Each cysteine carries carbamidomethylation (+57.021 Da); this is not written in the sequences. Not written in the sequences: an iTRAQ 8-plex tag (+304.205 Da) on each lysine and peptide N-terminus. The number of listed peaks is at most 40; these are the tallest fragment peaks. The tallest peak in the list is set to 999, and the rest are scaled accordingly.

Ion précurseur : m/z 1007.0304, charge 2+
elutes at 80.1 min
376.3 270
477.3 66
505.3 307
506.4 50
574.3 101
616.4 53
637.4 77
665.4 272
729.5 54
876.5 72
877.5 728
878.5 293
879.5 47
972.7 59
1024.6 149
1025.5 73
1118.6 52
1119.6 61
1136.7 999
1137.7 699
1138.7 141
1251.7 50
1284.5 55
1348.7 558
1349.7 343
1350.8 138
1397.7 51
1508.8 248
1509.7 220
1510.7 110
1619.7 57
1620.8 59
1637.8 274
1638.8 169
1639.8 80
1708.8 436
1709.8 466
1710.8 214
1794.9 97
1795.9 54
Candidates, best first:
  AECPDFPYLNTLLR, 90%
Elemental formula: C84[13C]7H141N22[15N]O26S; Calculated monoisotopic mass: 2012.0344 Da; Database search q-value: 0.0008; Protein match: DIS3 homolog, exosome endoribonuclease and 3'-5' exoribonuclease (Dis3, F7EPZ4)
Peaks accounted for: {"b1": 376.3, "a2": 477.3, "b2": 505.3, "b2 isotope": 506.4, "y5": 616.4, "a3": 637.4, "b3": 665.4, "y6": 729.5, "b5": 877.5, "b5 isotope": 878.5, "y8-NH3": 972.7, "b6": 1024.6, "b6 isotope": 1025.5, "y9-H2O": 1118.6, "y9-NH3": 1119.6, "y9": 1136.7, "y9 isotope": 1137.7, "y10": 1251.7, "b8": 1284.5, "y11": 1348.7, "y11 isotope": 1349.7, "b9": 1397.7, "y12": 1508.8, "y12 isotope": 1509.7, "y13-H2O": 1619.7, "y13": 1637.8, "y13 isotope": 1638.8, "b12-NH3": 1708.8, "b12-NH3 isotope": 1709.8}

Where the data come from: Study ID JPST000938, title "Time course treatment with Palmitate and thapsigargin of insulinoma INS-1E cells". The biological material was derived from Rattus rattus. The sample: material: INS-1E insulinoma cells; strain: INS-1E. Protease for the digest: trypsin. Precursors were fragmented using CID; instrument: LTQ Orbitrap Velos. Fragment masses are of low resolution, good to about 0.5 m/z.